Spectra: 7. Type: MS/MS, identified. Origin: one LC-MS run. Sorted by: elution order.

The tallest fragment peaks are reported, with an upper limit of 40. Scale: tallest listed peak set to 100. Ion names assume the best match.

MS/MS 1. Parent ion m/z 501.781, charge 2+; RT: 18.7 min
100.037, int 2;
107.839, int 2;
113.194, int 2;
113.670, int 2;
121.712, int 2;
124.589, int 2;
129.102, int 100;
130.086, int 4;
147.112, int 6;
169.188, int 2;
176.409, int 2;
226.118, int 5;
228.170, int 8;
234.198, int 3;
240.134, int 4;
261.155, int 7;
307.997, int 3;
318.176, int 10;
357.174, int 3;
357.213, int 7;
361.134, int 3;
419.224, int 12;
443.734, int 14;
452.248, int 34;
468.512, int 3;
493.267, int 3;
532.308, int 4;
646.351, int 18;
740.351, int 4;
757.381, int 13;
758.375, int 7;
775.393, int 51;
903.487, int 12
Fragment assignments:
mz,ion
147.112,y1
261.155,y2
318.176,y3
419.224,y4
532.308,y5
646.351,y6
775.393,y7
903.487,y8
452.248,y8^2
228.170,b2
357.213,b3
129.102,y1-H2O
130.086,y1-NH3
757.381,y7-H2O
443.734,y8-NH3^2
493.267,precursor-NH3^2
357.174,ENL internal
Peptide: VKENLTGNK
Reliability: 99%
Molecular formula: C42H75N13O15

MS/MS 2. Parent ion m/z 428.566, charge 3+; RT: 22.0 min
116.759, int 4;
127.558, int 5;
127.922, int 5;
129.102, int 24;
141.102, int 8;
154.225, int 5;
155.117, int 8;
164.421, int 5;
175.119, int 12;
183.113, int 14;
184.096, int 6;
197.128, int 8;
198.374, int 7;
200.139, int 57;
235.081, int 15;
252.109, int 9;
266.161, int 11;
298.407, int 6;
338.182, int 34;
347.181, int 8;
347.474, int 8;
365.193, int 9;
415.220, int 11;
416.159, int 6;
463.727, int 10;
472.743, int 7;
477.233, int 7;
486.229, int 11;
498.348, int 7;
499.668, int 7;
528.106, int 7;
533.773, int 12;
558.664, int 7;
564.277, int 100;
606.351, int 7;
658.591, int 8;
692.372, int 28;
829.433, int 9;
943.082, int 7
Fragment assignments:
mz,ion
175.119,y1
338.182,y2
564.277,y4
692.372,y5
829.433,y6
415.220,y6^2
463.727,y7-NH3^2
200.139,a2
252.109,NH internal
266.161,HK internal
365.193,INH internal
Peptide: NIINHKPEYR
Reliability: 99%
Molecular formula: C57H90N18O16

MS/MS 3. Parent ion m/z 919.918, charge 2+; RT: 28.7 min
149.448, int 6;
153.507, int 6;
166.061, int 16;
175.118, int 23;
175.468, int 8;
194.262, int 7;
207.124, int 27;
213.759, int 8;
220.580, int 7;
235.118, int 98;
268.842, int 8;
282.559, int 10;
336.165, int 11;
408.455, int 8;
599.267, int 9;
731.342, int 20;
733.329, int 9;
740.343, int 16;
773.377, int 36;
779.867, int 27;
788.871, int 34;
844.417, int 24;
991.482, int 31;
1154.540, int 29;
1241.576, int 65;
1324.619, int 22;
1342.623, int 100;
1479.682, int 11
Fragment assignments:
mz,ion
175.118,y1
773.377,y6
844.417,y7
991.482,y8
1154.540,y9
1241.576,y10
1342.623,y11
1479.682,y12
740.343,y12^2
788.871,y13^2
1324.619,y11-H2O
731.342,y12-H2O^2
779.867,y13-H2O^2
207.124,PH-CO internal
235.118,PH internal
336.165,PHT internal
599.267,PEEKD internal
733.329,PHTSYF internal
Peptide: FDPHTSYFAPEEKDR
Reliability: 99%
Molecular formula: C83H115N21O27

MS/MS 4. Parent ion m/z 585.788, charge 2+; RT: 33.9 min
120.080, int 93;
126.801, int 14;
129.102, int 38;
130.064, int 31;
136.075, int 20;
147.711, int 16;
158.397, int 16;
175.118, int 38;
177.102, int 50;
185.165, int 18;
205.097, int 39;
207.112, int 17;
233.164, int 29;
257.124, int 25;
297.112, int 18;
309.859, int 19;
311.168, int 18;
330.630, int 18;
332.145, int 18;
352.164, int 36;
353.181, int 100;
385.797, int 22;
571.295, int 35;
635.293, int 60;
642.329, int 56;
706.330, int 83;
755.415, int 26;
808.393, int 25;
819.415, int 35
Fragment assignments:
mz,ion
175.118,y1
635.293,y5
706.330,y6
819.415,y7
205.097,b2
352.164,b3
571.295,y5-CH4SO
642.329,y6-CH4SO
755.415,y7-CH4SO
177.102,a2
257.124,QQ internal
120.080,immonium F
Peptide: GFFLAGM[Oxidation]QQR
Reliability: 99%
Molecular formula: C52H79N15O14S

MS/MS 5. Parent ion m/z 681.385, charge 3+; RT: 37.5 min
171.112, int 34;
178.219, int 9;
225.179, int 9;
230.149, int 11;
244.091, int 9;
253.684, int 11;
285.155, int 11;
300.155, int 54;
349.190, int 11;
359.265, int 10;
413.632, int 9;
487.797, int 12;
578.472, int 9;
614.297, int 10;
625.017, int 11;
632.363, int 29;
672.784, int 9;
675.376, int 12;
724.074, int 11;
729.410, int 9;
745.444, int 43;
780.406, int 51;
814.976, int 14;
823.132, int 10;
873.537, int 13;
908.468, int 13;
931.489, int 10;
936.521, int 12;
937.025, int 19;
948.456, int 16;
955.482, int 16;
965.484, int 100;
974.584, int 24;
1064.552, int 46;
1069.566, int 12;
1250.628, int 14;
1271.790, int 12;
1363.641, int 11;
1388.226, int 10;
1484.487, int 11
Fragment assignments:
mz,ion
359.265,y3
632.363,y6
745.444,y7
873.537,y8
974.584,y9
487.797,y9^2
1271.790,y12
814.976,y15^2
936.521,y17^2
171.112,b2
285.155,b3
955.482,b9
675.376,precursor-H2O^3
937.025,y17^2 13C
Peptide: GLNENDKALITKLGTDIVK
Reliability: 99%
Molecular formula: C89H156N24O30
Apparently also in the isolation window: LGEVGQGFVQAMK (2+), giving b3 300.155, y3 349.190, y7 780.406, y8 908.468, y9 965.484, y10 1064.552

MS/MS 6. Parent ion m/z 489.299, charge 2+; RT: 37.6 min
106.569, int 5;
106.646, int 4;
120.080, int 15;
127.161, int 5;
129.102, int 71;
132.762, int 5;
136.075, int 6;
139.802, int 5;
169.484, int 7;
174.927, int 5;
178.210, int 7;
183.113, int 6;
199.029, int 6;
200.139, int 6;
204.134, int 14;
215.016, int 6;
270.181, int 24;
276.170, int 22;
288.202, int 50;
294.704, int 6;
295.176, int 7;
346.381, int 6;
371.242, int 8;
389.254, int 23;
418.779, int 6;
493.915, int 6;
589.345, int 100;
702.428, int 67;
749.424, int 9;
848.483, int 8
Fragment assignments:
mz,ion
589.345,y5
295.176,y5^2
702.428,y6
276.170,b2
389.254,b3
371.242,b3-H2O
120.080,immonium F
Peptide: FKLPLGFR
Reliability: 90%
Molecular formula: C49H76N12O9

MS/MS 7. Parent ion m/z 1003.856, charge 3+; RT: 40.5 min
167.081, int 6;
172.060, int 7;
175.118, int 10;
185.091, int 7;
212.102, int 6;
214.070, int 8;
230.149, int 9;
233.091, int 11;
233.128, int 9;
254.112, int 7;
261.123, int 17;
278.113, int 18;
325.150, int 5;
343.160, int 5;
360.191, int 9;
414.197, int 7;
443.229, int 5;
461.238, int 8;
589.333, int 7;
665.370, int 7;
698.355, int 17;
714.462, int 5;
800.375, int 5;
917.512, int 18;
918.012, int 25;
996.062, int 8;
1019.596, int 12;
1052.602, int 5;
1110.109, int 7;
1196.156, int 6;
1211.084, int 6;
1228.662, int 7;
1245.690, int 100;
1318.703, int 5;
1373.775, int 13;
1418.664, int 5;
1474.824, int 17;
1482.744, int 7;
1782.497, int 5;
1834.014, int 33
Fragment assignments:
mz,ion
175.118,y1
665.370,y5
1019.596,y9
1245.690,y11
1373.775,y12
1474.824,y13
1834.014,y16
917.512,y16^2
278.113,b2
1228.662,y11-NH3
1418.664,b14-H2O
167.081,PS-H2O internal
185.091,PS internal
212.102,NP internal
230.149,TK internal
233.128,PY-CO internal
261.123,PY internal
343.160,PSSA internal
360.191,VPY internal
414.197,PSSAA internal
461.238,PYVT internal
589.333,PYVTK internal
918.012,y16^2 13C
Peptide: YNPSSAATDLGVPYVTKPEGALLAQYKR
Reliability: 90%
Molecular formula: C136H213N35O42

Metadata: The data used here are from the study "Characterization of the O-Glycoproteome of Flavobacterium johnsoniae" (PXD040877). The material is from Flavobacterium johnsoniae UW101. The study characterises the O-glycoproteome of the gliding Bacteroidota bacterium Flavobacterium johnsoniae, identifying glycosylation sites and the major glycan structure. Cells were fractionated into membrane (cell envelope), soluble and culture fluid fractions. Each fraction was separated by SDS-PAGE into 12 bands and analysed. Sample conditions: strain: UW101; extract: SDS-PAGE gel bands, trypsin digest. Cleaved with trypsin. Source instrument: Orbitrap Fusion Lumos.